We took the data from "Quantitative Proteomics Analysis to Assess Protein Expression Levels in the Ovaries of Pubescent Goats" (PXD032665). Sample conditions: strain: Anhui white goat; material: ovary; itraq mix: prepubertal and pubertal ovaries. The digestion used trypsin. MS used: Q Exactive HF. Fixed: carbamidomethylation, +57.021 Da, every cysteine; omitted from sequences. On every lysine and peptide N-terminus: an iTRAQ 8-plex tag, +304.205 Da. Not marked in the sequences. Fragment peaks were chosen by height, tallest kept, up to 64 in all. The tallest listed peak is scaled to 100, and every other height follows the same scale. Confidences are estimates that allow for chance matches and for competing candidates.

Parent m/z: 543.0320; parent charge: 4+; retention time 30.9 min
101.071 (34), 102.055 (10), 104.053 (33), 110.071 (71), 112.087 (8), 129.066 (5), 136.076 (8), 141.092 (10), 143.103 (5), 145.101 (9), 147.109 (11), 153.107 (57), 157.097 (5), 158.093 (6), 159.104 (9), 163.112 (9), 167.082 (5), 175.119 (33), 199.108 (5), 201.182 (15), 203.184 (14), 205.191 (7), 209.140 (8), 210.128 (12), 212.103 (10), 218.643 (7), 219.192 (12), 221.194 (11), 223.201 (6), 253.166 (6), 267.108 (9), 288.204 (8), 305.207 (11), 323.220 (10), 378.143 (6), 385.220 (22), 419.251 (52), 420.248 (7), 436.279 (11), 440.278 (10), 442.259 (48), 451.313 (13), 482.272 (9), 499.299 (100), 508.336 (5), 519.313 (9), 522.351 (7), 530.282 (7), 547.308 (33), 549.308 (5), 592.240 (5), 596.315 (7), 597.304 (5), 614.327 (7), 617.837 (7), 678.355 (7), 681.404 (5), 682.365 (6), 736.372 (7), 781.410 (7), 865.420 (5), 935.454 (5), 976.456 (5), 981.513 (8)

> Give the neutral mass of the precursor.
2168.099 Da, obtained as 4 × (m/z − 1.00728).

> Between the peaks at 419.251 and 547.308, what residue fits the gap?
The residue matching the gap of 128.057 is glutamine (Q), residue mass 128.059.

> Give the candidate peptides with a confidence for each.
- NQMQEHVDLRDPNIR - 99%

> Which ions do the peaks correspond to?
Q immonium at 101.071 | E immonium at 102.055 | M immonium at 104.053 | H immonium at 110.071 | R-NH3 immonium at 112.087 | y1-NH3 at 158.093 | y1 at 175.119 | internal-PN at 212.103 | internal-EH at 267.108 | y2 at 288.204 | y3-NH3 at 385.220 | b1 at 419.251 | y7²⁺ at 442.259 | y4-NH3 at 482.272 | y4 at 499.299 | a2 at 519.313 | b2-NH3 at 530.282 | b2 at 547.308 | y9²⁺ at 549.308 | y5-H2O at 596.315 | y5-NH3 at 597.304 | y5 at 614.327 | y10²⁺ at 617.837 | b3 at 678.355 | y11²⁺ at 682.365 | b5 at 935.454 | y8-NH3 at 981.513

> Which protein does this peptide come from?
Collagen alpha-1(VI) chain (A0A452DR93), residues 581 to 595; number of other genes with the same peptide: 2.

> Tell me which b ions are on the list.
b1, b2, b3 and b5.